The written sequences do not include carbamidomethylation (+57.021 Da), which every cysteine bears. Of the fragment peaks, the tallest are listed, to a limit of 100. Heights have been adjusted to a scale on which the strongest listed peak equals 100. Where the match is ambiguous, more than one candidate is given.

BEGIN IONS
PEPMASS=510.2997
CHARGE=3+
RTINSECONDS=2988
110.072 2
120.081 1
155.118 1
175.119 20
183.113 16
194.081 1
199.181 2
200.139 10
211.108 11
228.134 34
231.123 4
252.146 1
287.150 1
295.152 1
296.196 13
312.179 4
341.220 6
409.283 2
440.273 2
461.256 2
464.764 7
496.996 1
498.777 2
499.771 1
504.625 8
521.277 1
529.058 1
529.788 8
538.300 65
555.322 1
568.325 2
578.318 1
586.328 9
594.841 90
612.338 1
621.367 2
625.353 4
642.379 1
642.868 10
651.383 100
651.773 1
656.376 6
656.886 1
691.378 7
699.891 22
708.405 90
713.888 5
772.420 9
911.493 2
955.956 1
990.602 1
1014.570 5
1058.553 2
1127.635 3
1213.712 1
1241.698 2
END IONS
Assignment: LNILFRFGQKHR (99%)
Mods: none
Mass error: -0.9 ppm
Share of listed intensity explained: 84%
Backbone bonds with an ion: 10 of 11
Protein: Galactosylceramide sulfotransferase (GAL3ST1, Q99999)
Residues: 92-103
Order taken from the database: G8-Q9
Ion assignments: 110.07: immonium H, 120.08: immonium F, 175.12: y1, 200.14: a2, 211.11: b2-NH3, 228.13: b2, 295.15: y2-NH3, 312.18: y2, 341.22: b3, 440.27: y3, 464.76: y7^2+, 504.63: precursor-NH3^3+, 529.79: y8-NH3^2+, 538.30: y8^2+, 586.33: y9-NH3^2+, 594.84: y9^2+, 625.35: y5, 642.87: y10-NH3^2+, 651.38: y10^2+, 699.89: y11-NH3^2+, 708.41: y11^2+, 772.42: y6, 911.49: y7-NH3

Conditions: This sample is of Homo sapiens origin. The spectra were recorded with HCD fragmentation.